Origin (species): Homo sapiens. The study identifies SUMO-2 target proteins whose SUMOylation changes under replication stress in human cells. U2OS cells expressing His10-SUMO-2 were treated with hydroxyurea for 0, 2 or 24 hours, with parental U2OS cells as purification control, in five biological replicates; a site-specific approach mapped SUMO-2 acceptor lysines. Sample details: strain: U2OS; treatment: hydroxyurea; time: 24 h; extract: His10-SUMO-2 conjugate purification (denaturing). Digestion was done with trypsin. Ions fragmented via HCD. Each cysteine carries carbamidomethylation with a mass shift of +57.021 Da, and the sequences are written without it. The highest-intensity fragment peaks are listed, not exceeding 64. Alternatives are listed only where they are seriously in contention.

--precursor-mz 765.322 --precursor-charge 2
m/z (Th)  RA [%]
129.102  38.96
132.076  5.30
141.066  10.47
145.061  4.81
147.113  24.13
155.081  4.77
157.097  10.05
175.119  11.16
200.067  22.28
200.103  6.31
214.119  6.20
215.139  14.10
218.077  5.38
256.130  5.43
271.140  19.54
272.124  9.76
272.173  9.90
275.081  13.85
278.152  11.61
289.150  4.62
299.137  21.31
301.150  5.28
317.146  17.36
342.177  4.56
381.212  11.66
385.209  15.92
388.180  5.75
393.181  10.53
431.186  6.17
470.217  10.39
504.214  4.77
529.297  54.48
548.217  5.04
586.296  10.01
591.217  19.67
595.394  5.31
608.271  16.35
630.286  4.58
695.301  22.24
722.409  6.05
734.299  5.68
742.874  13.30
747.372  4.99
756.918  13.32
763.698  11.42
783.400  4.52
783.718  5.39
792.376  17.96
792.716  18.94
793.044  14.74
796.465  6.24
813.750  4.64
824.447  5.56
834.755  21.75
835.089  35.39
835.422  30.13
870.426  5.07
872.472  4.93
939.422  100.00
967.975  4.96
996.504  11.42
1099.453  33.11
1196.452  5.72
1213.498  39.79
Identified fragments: 939.422 (y8), 1213.498 (y10), 129.102 (y1-H2O), 1099.453 (y9), 147.113 (y1), 200.067 (b2-H2O), 695.301 (y6), 299.137 (b3-H2O), 591.217 (b5), 317.146 (b3), 608.271 (y5), 275.081 (NC internal), 278.152 (y2), 393.181 (y3), 470.217 (y8²⁺), 214.119 (VN internal), 431.186 (b4), 218.077 (b2), 301.150 (SVN internal), 504.214 (y4-NH3), 289.150 (a3)
Leading candidate: (carb)-SSVNCPFSSQDMK
Posterior probability: 0.99
Chemical formula: C61H96N18O24S2 | Monoisotopic mass: 1528.6286 Da | From protein: ATP-dependent RNA helicase A (DHX9, Q08211) | Species: Homo sapiens